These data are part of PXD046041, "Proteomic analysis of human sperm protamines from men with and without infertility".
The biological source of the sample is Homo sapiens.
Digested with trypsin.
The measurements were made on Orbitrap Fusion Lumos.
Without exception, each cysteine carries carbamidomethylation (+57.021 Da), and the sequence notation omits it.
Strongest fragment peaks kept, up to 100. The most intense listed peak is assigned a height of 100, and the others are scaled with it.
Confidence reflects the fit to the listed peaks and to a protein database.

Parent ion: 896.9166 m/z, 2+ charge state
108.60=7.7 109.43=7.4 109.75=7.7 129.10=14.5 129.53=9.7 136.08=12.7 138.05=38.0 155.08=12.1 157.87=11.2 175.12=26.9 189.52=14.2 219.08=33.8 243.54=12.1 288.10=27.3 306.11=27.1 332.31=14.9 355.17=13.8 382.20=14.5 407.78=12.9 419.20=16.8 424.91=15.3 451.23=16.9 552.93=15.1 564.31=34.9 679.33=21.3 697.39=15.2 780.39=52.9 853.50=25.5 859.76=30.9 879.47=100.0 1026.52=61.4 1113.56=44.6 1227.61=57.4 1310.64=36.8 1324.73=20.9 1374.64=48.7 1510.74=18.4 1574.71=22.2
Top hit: AM[+15.9949]SIM[+15.9949]NSFVTDIFER (99%)
Theoretical neutral mass: 1791.8172 Da | Mass error: +0.8 ppm | Backbone bonds with an ion: 12 of 14 | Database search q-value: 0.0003 | Organism: Homo sapiens
Matched peaks: 155.08 is b2-CH4SO | 175.12 is y1 | 219.08 is b2 | 288.10 is b3-H2O | 306.11 is b3 | 419.20 is b4 | 451.23 is y3 | 564.31 is y4 | 679.33 is y5 | 780.39 is y6 | 879.47 is y7 | 1026.52 is y8 | 1113.56 is y9 | 1227.61 is y10 | 1310.64 is y11-CH4SO | 1374.64 is y11